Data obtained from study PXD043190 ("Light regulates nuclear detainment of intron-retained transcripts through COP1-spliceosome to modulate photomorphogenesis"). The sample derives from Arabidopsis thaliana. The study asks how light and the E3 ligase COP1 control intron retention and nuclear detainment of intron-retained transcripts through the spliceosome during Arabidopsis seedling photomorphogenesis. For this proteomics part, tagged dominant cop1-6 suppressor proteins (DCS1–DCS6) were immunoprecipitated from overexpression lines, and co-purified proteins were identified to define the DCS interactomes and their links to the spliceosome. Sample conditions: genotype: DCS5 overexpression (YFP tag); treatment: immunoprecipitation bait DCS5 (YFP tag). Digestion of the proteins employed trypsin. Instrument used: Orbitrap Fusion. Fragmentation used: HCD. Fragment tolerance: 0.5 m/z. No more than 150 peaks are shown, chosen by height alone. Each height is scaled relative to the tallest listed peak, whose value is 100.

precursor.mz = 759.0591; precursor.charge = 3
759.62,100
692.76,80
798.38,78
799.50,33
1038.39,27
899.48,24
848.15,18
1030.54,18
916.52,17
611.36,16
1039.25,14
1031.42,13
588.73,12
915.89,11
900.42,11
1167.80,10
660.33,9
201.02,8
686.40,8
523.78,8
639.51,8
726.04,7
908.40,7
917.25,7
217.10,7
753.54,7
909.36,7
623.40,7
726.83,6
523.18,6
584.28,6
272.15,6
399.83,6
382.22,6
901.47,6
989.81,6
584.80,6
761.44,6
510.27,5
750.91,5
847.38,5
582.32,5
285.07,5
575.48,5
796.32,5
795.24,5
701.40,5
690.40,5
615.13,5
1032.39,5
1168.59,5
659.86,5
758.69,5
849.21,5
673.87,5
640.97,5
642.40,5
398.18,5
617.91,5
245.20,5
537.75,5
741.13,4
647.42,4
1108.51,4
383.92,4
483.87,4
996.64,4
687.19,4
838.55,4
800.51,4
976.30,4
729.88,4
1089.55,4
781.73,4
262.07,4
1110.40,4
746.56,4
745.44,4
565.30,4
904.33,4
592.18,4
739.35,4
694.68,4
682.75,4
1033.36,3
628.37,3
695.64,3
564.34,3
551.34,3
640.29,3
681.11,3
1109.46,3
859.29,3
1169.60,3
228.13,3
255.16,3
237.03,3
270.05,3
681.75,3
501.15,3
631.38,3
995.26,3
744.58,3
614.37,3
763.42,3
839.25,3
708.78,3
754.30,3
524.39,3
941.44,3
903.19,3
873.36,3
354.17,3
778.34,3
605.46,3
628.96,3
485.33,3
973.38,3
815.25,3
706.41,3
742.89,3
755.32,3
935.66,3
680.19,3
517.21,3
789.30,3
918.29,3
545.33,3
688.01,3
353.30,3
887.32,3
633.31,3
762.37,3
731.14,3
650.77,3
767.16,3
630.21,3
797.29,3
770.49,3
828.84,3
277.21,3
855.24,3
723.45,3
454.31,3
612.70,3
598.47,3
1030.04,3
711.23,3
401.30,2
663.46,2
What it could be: {"VTPFHVGQEIHMTPSITQPR": 0.99}
Mods: none
Mass error: -1.1 ppm
Share of listed intensity explained: 37%
Cleavages seen: 11 of 19
Fragment matches:
mz,ion
201.02,b2
272.15,y2
582.32,b5
611.36,y16(3+)
623.40,b11(2+)
660.33,y17(3+)
692.76,y18(3+)
701.40,y6
726.04,y19(3+)
798.38,y7
799.50,y7 isotope
899.48,y8
900.42,y8 isotope
915.89,y16(2+)
1030.54,y9
1031.42,y9 isotope
1038.39,y18(2+)
1108.51,b10
1109.46,b10 isotope
1167.80,y10